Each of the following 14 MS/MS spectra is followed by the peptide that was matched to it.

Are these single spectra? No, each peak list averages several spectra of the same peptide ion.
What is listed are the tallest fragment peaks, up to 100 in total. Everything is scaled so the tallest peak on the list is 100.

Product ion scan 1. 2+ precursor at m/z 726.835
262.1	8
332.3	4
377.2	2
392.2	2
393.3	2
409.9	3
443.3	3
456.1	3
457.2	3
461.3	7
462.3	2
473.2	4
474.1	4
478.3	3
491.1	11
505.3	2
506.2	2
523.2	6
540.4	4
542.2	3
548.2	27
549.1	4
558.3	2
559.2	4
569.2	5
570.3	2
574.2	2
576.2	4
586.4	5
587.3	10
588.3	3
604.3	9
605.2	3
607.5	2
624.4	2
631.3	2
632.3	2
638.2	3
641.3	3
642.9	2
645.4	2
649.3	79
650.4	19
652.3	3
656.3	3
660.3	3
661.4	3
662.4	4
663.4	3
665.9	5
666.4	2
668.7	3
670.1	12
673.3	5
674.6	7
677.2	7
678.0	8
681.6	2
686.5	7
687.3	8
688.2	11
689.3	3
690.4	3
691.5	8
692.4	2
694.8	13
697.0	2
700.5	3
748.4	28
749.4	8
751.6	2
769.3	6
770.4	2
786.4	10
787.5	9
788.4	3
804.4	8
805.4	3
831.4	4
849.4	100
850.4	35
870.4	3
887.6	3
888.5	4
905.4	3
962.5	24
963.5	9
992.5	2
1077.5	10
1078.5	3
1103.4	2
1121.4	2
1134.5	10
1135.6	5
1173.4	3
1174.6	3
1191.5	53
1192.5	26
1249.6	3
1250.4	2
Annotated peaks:
b2: 262.1
y3: 332.3
y4-18: 443.3
y4: 461.3
y4 M+1: 462.3
b5-17: 474.1
b5: 491.1
y5: 548.2
y5 M+1: 549.1
a6: 576.2
b6-17 or y12-18^2: 587.3
b6: 604.3
b6 M+1: 605.2
y6-18: 631.3
y6: 649.3
y6 M+1: 650.4
y13^2: 670.1
b7-18: 687.3
b7-17: 688.2
b7-17 M+1: 689.3
y7: 748.4
y7 M+1: 749.4
b8-18: 786.4
b8: 804.4
b8 M+1: 805.4
y8-18: 831.4
y8: 849.4
y8 M+1: 850.4
b9: 905.4
y9: 962.5
y9 M+1: 963.5
b10: 992.5
y10: 1077.5
y10 M+1: 1078.5
b11-18: 1103.4
b11: 1121.4
y11: 1134.5
y11 M+1: 1135.6
y12: 1191.5
y12 M+1: 1192.5
b12: 1249.6
b12 M+1: 1250.4
Top hit: NM(+15.99)GGDITVTSEQGK - 99%
Elemental formula: C57H97N17O25S
From protein: Aerobic respiration control sensor protein ArcB (arcB, P0AEC3)
Protein positions: 482-495

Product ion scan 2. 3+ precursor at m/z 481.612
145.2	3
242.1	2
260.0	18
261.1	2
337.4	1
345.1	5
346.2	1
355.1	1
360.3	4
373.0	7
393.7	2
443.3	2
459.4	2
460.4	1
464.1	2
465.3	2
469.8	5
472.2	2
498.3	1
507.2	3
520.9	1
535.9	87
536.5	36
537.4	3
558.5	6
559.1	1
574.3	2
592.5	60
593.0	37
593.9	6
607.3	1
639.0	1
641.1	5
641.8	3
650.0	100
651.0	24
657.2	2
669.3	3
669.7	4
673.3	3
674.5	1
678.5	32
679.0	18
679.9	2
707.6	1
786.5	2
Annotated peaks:
b3-18: 242.1
b3: 260.0
a4: 345.1
b4: 373.0
y8^2: 443.3
y9^2: 507.2
y10^2: 535.9
y5: 574.3
y11^2: 592.5
y12^2: 650.0
b7: 657.2
y6: 673.3
y13^2: 678.5
Top hit: SGDLGQVLVDAIKK - 99%
Elemental formula: C63H111N17O21
From protein: Universal stress protein A (uspA, P0AED0)
Protein positions: 88-101

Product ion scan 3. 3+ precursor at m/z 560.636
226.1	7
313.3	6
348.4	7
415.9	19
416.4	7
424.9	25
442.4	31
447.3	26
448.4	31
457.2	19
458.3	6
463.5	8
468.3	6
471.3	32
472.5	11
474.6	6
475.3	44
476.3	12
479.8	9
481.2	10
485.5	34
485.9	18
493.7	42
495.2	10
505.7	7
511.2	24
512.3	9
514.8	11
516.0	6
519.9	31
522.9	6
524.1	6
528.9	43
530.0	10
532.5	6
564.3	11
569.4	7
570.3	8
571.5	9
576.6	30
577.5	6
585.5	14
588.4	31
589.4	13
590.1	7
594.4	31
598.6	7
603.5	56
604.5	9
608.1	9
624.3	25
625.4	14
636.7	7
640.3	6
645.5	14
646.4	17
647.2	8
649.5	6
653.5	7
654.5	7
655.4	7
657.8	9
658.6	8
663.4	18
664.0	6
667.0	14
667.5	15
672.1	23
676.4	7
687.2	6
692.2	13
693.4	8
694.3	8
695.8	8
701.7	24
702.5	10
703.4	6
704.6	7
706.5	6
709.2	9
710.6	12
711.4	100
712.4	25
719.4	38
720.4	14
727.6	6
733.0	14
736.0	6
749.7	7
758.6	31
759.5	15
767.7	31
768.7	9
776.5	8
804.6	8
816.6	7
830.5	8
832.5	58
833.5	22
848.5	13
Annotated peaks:
y7^2: 424.9
a4: 447.3
y11^3: 448.4
b4: 475.3
b4 M+1: 476.3
y8^2: 481.2
b8^2: 485.5
y4: 511.2
y4 M+1: 512.3
b9^2: 528.9
b10^2: 585.5
b5: 588.4
b5 M+1: 589.4
y10^2: 603.5
y5: 624.3
b11^2: 667.0
y11^2: 672.1
b12^2: 710.6
y6: 711.4
y6 M+1: 712.4
b6: 719.4
b6 M+1: 720.4
b13-18^2: 758.6
b13^2: 767.7
b7: 832.5
b7 M+1: 833.5
y7: 848.5
Top hit: Q(-17.03)LLHLMIHSLYSNK - 99%
Elemental formula: C77H122N20O20S
From protein: Chaperone protein HtpG (htpG, P0A6Z3)
Protein positions: 15-28

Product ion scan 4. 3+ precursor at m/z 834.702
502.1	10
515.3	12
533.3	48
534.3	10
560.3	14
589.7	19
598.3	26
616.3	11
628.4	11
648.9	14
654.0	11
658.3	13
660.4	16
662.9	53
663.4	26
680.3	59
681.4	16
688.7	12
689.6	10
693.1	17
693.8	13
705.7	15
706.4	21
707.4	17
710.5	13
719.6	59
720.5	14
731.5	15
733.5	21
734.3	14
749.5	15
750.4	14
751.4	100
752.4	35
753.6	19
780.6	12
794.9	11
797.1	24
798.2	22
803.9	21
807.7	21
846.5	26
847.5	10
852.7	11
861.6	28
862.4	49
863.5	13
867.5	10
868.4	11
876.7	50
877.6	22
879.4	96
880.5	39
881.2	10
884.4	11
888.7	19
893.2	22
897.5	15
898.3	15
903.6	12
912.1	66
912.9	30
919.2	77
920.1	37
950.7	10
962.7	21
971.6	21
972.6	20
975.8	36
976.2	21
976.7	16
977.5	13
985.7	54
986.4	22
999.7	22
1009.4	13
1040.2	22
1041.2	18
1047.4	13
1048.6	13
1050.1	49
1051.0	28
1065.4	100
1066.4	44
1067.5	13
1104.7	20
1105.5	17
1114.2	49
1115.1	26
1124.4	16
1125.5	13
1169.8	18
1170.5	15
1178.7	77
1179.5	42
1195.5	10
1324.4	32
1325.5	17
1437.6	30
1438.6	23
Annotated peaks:
y4-18: 515.3
y4: 533.3
y4 M+1: 534.3
b10^2: 598.3
b5: 660.4
b11^2: 662.9
y5: 680.3
y5 M+1: 681.4
b12^2: 719.6
b6: 731.5
y6: 751.4
y6 M+1: 752.4
b7: 846.5
b7 M+1: 847.5
b14^2: 876.7
y7: 879.4
y7 M+1: 880.5
b15^2: 912.1
b16^2: 985.7
b8: 1009.4
b17^2: 1050.1
y8: 1065.4
y8 M+1: 1066.4
b18^2: 1114.2
b9: 1124.4
b9 M+1: 1125.5
y9 or b19^2: 1178.7
b10: 1195.5
b11: 1324.4
b11 M+1: 1325.5
b12: 1437.6
b12 M+1: 1438.6
Top hit: REM(+15.99)NIADYDAELWQAM(+15.99)EQEK - 99%
Elemental formula: C105H160N28O39S2
From protein: Serine hydroxymethyltransferase (glyA, P0A825)
Protein positions: 4-23

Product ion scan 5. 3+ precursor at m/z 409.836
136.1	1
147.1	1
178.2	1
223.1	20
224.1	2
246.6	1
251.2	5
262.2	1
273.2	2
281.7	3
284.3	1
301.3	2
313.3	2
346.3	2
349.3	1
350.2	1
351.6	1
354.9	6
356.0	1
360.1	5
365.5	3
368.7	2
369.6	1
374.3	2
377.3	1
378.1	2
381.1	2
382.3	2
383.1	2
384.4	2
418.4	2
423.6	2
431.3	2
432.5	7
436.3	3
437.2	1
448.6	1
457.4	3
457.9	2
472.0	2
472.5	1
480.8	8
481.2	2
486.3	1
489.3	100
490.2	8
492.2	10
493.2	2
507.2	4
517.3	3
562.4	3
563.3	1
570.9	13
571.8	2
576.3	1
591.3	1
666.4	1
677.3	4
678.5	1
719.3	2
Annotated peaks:
a2: 223.1
b2: 251.2
y4^2: 281.7
y6^2: 432.5
y7^2: 489.3
y4: 562.4
y4 M+1: 563.3
y8^2: 570.9
y5: 677.3
Top hit: SYNWDMM(+15.99)HK - 85%; alternatively SYNWDM(+15.99)MHK - 15%
Elemental formula: C53H74N14O16S2
From protein: Ribonucleotide monophosphatase NagD (nagD, P0AF24)
Protein positions: 121-129

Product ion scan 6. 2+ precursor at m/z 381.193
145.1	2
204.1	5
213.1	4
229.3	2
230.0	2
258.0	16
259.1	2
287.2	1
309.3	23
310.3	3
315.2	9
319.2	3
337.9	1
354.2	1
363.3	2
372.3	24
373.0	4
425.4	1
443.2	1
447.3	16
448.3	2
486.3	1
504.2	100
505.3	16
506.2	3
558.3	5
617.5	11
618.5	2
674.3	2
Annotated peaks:
b2: 145.1
y2: 204.1
b3: 258.0
y7^2: 309.3
b4: 315.2
y3: 319.2
y5: 447.3
y5 M+1: 448.3
y6: 504.2
y6 M+1: 505.3
b7: 558.3
y7: 617.5
y7 M+1: 618.5
Top hit: SGIGGADGK - 99%
Elemental formula: C30H52N10O13
From protein: Lactaldehyde dehydrogenase (aldA, P25553)
Protein positions: 455-463

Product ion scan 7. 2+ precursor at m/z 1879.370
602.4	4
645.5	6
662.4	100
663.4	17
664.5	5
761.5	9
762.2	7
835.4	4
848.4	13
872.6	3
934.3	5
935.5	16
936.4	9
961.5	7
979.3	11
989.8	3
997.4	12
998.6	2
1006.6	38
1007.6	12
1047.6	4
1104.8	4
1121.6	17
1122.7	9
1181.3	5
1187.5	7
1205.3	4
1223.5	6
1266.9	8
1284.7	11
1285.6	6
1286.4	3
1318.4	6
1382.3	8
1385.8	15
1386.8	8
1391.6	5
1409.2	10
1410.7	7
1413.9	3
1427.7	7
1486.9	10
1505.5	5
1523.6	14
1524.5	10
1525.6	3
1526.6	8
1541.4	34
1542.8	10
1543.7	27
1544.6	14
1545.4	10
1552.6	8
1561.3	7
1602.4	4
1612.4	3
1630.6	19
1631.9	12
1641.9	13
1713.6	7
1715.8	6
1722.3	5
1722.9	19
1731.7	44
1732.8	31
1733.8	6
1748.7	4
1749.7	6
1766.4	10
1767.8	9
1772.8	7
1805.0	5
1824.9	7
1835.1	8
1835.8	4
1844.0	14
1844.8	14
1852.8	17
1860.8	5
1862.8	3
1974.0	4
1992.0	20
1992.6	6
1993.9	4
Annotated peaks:
y5: 662.4
y5 M+1: 663.4
y6: 761.5
b7-18: 835.4
y7: 848.4
y8: 935.5
y8 M+1: 936.4
b9-18: 979.3
b9: 997.4
b9 M+1: 998.6
y9: 1006.6
y9 M+1: 1007.6
y10: 1121.6
y10 M+1: 1122.7
b11: 1223.5
y11: 1284.7
y11 M+1: 1285.6
y12: 1385.8
y12 M+1: 1386.8
b13: 1427.7
y13: 1486.9
b14-18: 1523.6
b14: 1541.4
y14: 1543.7
y14 M+1: 1544.6
y29^2: 1561.3
y15: 1630.6
y31^2: 1722.9
y16: 1731.7
y16 M+1: 1732.8
b16-18: 1748.7
b16-17: 1749.7
y17-18: 1860.8
b17-17: 1862.8
y18-18: 1974.0
y18: 1992.0
Top hit: TLVYC(+57.02)SEGSPEGFNPQLFTSGTTYDASSVPLYNR - 99%
Elemental formula: C166H245N41O57S
From protein: Dipeptide-binding protein (dppA, P23847)
Protein positions: 30-63

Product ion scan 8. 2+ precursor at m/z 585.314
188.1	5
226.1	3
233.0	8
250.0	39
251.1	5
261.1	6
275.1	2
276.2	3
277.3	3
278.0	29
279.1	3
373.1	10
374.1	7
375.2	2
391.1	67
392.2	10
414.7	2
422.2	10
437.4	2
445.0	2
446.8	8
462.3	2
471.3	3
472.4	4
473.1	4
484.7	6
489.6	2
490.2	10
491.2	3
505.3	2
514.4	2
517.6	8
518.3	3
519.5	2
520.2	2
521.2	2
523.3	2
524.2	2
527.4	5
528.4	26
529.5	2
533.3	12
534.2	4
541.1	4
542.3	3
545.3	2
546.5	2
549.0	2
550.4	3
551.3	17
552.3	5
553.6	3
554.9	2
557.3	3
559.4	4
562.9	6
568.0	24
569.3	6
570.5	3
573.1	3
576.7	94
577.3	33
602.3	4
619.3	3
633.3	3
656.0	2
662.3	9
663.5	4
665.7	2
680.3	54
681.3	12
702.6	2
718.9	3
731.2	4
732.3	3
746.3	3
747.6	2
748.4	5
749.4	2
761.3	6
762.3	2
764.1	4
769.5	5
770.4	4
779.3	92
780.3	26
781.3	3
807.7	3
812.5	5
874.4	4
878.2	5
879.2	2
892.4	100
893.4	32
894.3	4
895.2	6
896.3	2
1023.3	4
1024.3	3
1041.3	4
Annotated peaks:
a2: 250.0
b2-17: 261.1
y2: 275.1
b2: 278.0
b3-18: 373.1
b3: 391.1
b3 M+1: 392.2
y3: 422.2
y7^2: 446.8
b4: 490.2
b4 M+1: 491.2
y8^2: 528.4
y4-18: 533.3
y4: 551.3
y4 M+1: 552.3
prec-18^2: 576.7
prec-17^2: 577.3
b5-17: 602.3
b5: 619.3
y5-18: 662.3
y5: 680.3
y5 M+1: 681.3
b6-17: 731.2
b6-17 M+1: 732.3
y6-18: 761.3
y6: 779.3
y6 M+1: 780.3
y7-18: 874.4
y7: 892.4
y7 M+1: 893.4
Top hit: NYLVEEFKK - 99%
Elemental formula: C55H84N12O16
From protein: Chaperone protein DnaK (dnaK, P0A6Y8)
Protein positions: 238-246

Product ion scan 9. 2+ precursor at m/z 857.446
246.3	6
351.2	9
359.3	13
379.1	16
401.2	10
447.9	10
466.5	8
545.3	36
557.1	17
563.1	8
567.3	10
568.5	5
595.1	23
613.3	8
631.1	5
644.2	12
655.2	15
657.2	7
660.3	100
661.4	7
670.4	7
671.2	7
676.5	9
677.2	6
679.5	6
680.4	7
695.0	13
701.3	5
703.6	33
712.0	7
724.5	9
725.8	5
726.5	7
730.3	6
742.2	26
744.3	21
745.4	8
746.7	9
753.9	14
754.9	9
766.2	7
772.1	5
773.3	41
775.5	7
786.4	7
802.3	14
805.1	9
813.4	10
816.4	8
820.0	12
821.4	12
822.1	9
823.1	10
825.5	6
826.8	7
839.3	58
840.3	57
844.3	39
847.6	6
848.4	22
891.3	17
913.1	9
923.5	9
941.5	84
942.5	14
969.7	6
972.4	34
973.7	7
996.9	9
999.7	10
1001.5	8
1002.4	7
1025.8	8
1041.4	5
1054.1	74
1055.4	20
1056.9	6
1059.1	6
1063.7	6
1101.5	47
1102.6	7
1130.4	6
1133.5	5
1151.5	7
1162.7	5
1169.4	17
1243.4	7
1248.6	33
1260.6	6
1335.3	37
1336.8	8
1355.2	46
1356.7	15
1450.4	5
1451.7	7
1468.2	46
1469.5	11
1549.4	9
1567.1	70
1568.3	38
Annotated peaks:
a4: 351.2
y3: 359.3
b4: 379.1
b5-18: 447.9
y4: 545.3
b6-18: 595.1
b6: 613.3
y5: 660.3
y5 M+1: 661.4
y12^2: 703.6
b7: 742.2
y6: 773.3
y7: 844.3
prec-18^2: 848.4
b9: 941.5
b9 M+1: 942.5
y8: 972.4
y9: 1101.5
y9 M+1: 1102.6
b11-18: 1151.5
b11: 1169.4
y10: 1248.6
y11: 1335.3
Top hit: Q(-17.03)PVASFEQALDWLVK - 99%
Elemental formula: C81H120N18O23
From protein: DNA gyrase subunit B (gyrB, P0AES6)
Protein positions: 714-728

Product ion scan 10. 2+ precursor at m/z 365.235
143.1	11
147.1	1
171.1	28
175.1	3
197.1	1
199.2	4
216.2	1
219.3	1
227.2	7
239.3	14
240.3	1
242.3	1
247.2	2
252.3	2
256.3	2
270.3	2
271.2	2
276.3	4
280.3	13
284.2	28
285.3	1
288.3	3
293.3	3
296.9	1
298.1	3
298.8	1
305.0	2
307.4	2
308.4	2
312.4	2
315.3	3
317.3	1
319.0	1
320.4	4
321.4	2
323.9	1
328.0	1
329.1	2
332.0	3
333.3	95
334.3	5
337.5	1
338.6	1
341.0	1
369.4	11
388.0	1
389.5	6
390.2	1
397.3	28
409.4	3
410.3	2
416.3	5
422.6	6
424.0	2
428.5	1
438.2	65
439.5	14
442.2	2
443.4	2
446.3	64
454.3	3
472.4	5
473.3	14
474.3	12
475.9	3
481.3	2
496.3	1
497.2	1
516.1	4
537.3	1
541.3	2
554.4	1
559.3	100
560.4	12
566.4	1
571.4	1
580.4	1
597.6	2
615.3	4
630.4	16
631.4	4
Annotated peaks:
a2: 143.1
b2: 171.1
y1: 175.1
y2: 276.3
y5^2: 280.3
b3: 284.2
y3: 333.3
b4: 397.3
y4: 446.3
b5: 454.3
y5-18: 541.3
y5: 559.3
y5 M+1: 560.4
y6: 630.4
y6 M+1: 631.4
Top hit: VALLGTR - 99%
Elemental formula: C32H60N10O9
From protein: Broad specificity amino-acid racemase YgeA (ygeA, P03813)
Protein positions: 120-126

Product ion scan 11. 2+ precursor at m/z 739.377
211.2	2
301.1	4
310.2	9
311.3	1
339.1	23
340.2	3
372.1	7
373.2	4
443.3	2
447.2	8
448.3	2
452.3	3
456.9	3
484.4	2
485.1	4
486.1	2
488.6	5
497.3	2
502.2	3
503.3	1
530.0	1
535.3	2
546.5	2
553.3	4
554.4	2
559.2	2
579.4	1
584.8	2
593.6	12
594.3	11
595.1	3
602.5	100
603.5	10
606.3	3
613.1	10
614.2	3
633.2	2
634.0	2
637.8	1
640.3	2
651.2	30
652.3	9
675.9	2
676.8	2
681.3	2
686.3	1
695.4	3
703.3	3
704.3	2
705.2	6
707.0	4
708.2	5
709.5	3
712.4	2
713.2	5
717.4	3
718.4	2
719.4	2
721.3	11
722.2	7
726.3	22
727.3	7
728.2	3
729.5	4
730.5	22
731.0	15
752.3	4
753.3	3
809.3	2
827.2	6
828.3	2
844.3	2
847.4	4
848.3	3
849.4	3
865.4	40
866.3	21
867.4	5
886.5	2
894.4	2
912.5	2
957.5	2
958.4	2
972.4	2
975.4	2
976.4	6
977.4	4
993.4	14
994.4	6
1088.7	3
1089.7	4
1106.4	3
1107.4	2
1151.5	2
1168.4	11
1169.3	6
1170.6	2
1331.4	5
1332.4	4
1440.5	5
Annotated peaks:
y2: 310.2
b3: 372.1
y3: 447.2
y3 M+1: 448.3
b4: 485.1
b4 M+1: 486.1
y8^2: 497.3
y4: 594.3
y10^2: 602.5
b5: 613.1
b5 M+1: 614.2
y5: 651.2
y5 M+1: 652.3
b6-18: 708.2
b6: 726.3
b6 M+1: 727.3
prec-18^2: 730.5
y6: 752.3
y6 M+1: 753.3
b7-18: 809.3
y7-18: 847.4
y7: 865.4
y7 M+1: 866.3
y8-18: 975.4
y8-17: 976.4
y8-17 M+1: 977.4
y8: 993.4
y8 M+1: 994.4
b10-17: 1151.5
b10: 1168.4
b10 M+1: 1169.3
Top hit: Q(-17.03)YPLQLTGFHYK - 99%
Elemental formula: C72H100N16O18
From protein: Dimethyl sulfoxide reductase DmsA (dmsA, P18775)
Protein positions: 692-703

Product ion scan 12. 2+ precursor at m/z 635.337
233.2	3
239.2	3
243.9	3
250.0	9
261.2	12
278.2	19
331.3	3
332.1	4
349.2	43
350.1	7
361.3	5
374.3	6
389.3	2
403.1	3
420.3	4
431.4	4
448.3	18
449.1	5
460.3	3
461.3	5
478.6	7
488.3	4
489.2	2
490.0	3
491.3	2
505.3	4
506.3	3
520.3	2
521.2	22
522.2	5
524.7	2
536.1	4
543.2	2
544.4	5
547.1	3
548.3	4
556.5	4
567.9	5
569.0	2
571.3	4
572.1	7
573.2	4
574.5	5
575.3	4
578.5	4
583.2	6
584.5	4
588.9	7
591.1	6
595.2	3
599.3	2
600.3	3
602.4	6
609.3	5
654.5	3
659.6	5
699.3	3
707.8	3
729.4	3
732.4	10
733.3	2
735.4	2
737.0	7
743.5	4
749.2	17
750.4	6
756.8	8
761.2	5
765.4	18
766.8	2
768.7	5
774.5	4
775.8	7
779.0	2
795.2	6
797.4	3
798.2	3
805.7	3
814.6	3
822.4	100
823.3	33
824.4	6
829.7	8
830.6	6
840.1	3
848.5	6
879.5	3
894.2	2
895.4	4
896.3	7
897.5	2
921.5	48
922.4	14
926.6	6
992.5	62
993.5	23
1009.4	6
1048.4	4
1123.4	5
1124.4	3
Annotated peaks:
a2: 250.0
y2: 261.2
b2: 278.2
b3-17: 332.1
b3: 349.2
b3 M+1: 350.1
y3: 374.3
b4: 448.3
b4 M+1: 449.1
b5: 505.3
y4: 521.2
y4 M+1: 522.2
b7-17: 732.4
b7-17 M+1: 733.3
b7: 749.2
y6: 765.4
y7: 822.4
y7 M+1: 823.3
b8: 896.3
y8: 921.5
y8 M+1: 922.4
y9: 992.5
y9 M+1: 993.5
b9: 1009.4
b10: 1123.4
b10 M+1: 1124.4
Top hit: NYAVGMLFLNK - 99%
Elemental formula: C59H92N14O15S
From protein: Glutamate synthase [NADPH] large chain (gltB, P09831)
Protein positions: 80-90

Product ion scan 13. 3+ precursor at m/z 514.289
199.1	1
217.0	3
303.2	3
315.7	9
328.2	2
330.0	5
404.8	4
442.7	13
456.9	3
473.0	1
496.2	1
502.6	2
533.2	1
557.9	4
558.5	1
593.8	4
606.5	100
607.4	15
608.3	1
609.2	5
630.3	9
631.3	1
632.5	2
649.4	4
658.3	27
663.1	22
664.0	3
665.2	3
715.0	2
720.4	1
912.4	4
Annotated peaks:
b2: 217.0
y9^3: 315.7
b3: 330.0
y12^3: 404.8
y13^3: 442.7
y11^2: 557.9
y12^2: 606.5
y13^2: 663.1
Top hit: TDIPVAGGAVKPLM(+15.99)R - 90%
Elemental formula: C67H117N19O20S
From protein: Pyrimidine-specific ribonucleoside hydrolase RihA (rihA, P41409)
Protein positions: 59-73

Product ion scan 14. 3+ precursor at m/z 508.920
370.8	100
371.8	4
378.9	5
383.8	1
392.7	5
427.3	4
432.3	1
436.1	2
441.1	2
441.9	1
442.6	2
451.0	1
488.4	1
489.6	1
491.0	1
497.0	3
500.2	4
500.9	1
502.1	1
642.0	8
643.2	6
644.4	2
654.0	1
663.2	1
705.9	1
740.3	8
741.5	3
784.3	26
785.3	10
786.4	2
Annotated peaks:
b3: 370.8
b3 M+1: 371.8
y3: 378.9
y12^2: 642.0
Top hit: QLEGQSDLGFAGFR - 90%
Elemental formula: C67H101N19O22
From protein: Glucans biosynthesis protein D (mdoD, P40120)
Protein positions: 149-162

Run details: The origin of the sample is Escherichia coli. The spectra were recorded with CID fragmentation. The fragment scans are low resolution (about ±0.5 m/z).